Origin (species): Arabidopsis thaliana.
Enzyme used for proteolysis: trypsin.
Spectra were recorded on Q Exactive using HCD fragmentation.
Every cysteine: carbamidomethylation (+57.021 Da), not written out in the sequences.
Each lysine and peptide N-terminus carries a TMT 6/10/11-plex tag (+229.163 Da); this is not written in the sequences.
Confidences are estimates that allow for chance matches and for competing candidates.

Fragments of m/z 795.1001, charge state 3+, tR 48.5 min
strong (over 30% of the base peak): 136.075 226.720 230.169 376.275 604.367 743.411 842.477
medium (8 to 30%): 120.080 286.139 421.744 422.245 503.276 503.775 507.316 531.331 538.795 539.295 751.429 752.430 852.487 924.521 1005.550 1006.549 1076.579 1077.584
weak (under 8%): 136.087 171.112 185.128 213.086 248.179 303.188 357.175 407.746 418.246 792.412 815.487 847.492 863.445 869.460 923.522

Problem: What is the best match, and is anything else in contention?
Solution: {"TSLPDVYAIGDVATFPMK": "99%"}

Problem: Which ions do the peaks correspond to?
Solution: 120.080 (imm(F)), 136.075 (imm(Y)), 171.112 (int(IG)), 185.128 (int(AI)), 213.086 (int(PD)), 230.169 (intact tag), 286.139 (int(IGD)), 357.175 (int(AIGD)), 376.275 (y1+), 418.246 (b2+), 503.276 (y7-NH3++), 507.316 (y2+), 531.331 (b3+), 604.367 (y3+), 743.411 (b5+), 751.429 (y4+), 842.477 (b6+), 852.487 (y5+), 869.460 (y14-H2O++), 923.522 (y6+), 1005.550 (b7+), 1076.579 (b8+)

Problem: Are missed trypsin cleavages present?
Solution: The peptide contains none.

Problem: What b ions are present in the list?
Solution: b2, b3, b5, b6, b7 and b8.

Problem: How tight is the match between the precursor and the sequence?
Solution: Theoretical m/z = 795.1043, thus error = -5.3 ppm.

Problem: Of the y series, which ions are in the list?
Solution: y1, y2, y3, y4, y5 and y6.